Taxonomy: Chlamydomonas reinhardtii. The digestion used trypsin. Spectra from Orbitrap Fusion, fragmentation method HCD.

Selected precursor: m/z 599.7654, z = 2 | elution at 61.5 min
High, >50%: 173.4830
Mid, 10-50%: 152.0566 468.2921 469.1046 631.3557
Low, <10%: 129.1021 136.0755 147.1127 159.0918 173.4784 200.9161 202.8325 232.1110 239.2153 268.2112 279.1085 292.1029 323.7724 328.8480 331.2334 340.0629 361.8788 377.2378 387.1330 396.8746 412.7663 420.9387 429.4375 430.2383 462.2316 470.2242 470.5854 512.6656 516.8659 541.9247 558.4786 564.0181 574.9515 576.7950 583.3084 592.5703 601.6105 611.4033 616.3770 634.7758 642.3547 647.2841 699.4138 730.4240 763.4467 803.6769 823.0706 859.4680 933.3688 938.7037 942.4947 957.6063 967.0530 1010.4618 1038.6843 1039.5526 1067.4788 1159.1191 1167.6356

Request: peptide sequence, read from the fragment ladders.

The precursor ion at m/z 599.7654 carries charge 2+, so its neutral mass is 1197.516 Da.

y series read C-terminus first; origin at water plus a proton (19.018):
y1 147.1127: +128.0949 = K
y3 331.2334: +184.1207 = a gap consistent with A + L/I
y4 468.2921: +137.0587 = H
y5 631.3557: +163.0636 = Y
y6 730.4240: +99.0683 = V
y7 859.4680: +129.0440 = E
y8 1010.4618: +150.9938 = C(+47.98)
y9 1067.4788: +57.0170 = G
Remainder from the last y ion to MH+: 131.04 = M

b series, read from the N-terminus, beginning at a proton (1.007):
b ion 340.0629: +339.0556 = a stretch that the mass alone does not identify
b ion 469.1046: +129.0417 = E

Partial sequence: MGC(triox)EVYH{184.1207}K.

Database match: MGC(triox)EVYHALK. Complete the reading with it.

184.1207 Da is AL, whose residues add up to 184.121.
Its calculated mass is 1197.516 Da, and the precursor gives 1197.516.

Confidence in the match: probable, 90%
Interpreted peaks: 129.1021 -> y1-H2O+; 136.0755 -> imm Y; 147.1127 -> y1+; 331.2334 -> y3+; 340.0629 -> b3+; 430.2383 -> y7++; 468.2921 -> y4+; 469.1046 -> b4+; 631.3557 -> y5+; 730.4240 -> y6+; 859.4680 -> y7+; 1010.4618 -> y8+; 1067.4788 -> y9+